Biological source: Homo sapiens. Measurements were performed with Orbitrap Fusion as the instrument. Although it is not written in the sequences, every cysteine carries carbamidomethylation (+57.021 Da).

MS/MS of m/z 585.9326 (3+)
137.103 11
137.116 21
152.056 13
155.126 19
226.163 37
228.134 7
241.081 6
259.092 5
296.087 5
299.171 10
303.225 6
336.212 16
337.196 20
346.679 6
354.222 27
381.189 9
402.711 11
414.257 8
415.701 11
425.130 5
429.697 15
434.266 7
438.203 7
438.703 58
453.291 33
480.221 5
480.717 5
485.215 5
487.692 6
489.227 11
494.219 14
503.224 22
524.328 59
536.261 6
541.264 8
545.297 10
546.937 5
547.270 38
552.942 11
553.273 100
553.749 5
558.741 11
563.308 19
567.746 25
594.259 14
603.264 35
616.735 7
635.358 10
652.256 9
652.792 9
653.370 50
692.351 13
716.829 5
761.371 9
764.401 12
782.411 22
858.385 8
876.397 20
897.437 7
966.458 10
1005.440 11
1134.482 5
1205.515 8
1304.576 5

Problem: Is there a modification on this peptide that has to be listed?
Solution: Yes, as follows: a heavy SILAC label on R1, a heavy SILAC label on K2, phosphorylation on S6 and a heavy SILAC label on K14.

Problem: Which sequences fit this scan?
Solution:
* R[Label:13C(6)15N(4)]K[Label:13C(6)15N(2)]MEES[Phospho]DEEAVQAK[Label:13C(6)15N(2)] | 99%

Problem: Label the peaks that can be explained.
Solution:
y1-H2O: 137.116
y1: 155.126
y2: 226.163
int(VQ): 228.134
int(EE-H2O): 241.081
int(EE): 259.092
int(AVQ): 299.171
b2: 303.225
y3-H2O: 336.212
y3-NH3: 337.196
b5 2+: 346.679
y3: 354.222
b6-H3PO4 2+: 381.189
b3: 434.266
b7-H3PO4 2+: 438.703
y4: 453.291
b7 2+: 487.692
b8-H3PO4 2+: 503.224
y5: 524.328
b4-H2O: 545.297
parent-H3PO4 3+: 553.273
b4: 563.308
b9-H3PO4 2+: 567.746
b10-H3PO4 2+: 603.264
b9 2+: 616.735
y6-H2O: 635.358
b10 2+: 652.256
b11-H3PO4 2+: 652.792
y6: 653.370
b5: 692.351
b12-H3PO4 2+: 716.829
b6-H3PO4: 761.371
y7-H2O: 764.401
y7: 782.411
b7-H3PO4: 876.397
y8: 897.437
y9-H3PO4: 966.458
b8-H3PO4: 1005.440
b9-H3PO4: 1134.482
b10-H3PO4: 1205.515

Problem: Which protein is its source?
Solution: Lysine-specific demethylase 2A (KDM2A, Q9Y2K7), residues 687 to 700.

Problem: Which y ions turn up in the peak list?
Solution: y1, y2, y3, y4, y5, y6, y7 and y8.